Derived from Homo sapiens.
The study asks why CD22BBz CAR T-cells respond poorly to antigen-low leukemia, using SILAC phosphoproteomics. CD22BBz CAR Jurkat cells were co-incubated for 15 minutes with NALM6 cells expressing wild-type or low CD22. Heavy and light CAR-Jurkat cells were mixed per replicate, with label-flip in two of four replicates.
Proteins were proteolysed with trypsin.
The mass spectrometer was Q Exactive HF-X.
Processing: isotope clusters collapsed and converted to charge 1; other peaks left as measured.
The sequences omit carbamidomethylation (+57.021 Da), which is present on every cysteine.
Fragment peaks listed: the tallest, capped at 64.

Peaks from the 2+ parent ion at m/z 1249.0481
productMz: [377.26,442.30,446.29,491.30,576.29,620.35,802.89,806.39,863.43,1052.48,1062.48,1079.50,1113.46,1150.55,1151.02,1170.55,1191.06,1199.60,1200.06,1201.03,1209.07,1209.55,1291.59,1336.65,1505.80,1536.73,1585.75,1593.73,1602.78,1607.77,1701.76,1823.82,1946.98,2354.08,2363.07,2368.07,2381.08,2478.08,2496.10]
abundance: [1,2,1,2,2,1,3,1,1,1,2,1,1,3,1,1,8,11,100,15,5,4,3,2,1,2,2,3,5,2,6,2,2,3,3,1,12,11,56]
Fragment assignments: {"y3 +PVR[Label:13C(6)]": 377.26, "y4 +N": 491.30, "y5 +E": 620.35, "y7 +NE": 863.43, "y9 +SE": 1079.50, "y12 +TGV": 1336.65, "y14 +AE": 1536.73, "y15 +A": 1607.77, "y17 +SE": 1823.82, "y9-NH3": 1062.48, "b5-H3PO4": 576.29, "prec-H3PO4^2": 1200.06}
Ranking: {"S[Phospho]R[Label:13C(6)]EQSSEAAETGVSENEENPVR[Label:13C(6)]": "55%", "SR[Label:13C(6)]EQS[Phospho]SEAAETGVSENEENPVR[Label:13C(6)]": "30%", "something unlisted": "15%"}
The site of the modification is ambiguous.
Species: Homo sapiens